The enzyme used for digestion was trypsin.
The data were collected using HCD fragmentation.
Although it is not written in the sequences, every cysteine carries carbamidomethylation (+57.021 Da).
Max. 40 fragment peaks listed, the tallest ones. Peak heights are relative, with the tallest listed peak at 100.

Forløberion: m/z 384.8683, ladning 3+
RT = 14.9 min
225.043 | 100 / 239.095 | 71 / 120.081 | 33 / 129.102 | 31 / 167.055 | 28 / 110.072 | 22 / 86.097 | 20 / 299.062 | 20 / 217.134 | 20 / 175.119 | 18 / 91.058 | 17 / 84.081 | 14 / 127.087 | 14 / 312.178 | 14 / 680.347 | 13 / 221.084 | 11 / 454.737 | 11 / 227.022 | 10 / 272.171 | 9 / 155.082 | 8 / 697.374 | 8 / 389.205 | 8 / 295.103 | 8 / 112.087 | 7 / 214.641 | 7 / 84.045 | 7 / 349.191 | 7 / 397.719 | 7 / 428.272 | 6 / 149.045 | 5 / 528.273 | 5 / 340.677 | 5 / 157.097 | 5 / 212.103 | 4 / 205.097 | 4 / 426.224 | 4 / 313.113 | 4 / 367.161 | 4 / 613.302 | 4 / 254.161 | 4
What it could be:
* PFGGPPGDRPR 99%
Mods: none
Chemical formula: C51H77N17O14
Calculated mass: 1151.5836 Da
Cleavages seen: 8 of 10
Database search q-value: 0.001
Neutral mass: 1151.583 Da
Residues whose order the peaks leave open: P6-D8
Peaks accounted for: [(175.12, "y1+"), (272.17, "y2+"), (428.27, "y3+"), (214.64, "y3++"), (697.37, "y6+"), (349.19, "y6++"), (397.72, "y7++"), (426.22, "y8++"), (454.74, "y9++"), (528.27, "y10++"), (254.16, "y2-H2O+"), (680.35, "y6-NH3+"), (340.68, "y6-NH3++"), (389.21, "y7-NH3++"), (217.13, "a2+"), (212.10, "internal GGP"), (367.16, "internal PPGD"), (112.09, "R-NH3 immonium"), (120.08, "F immonium")]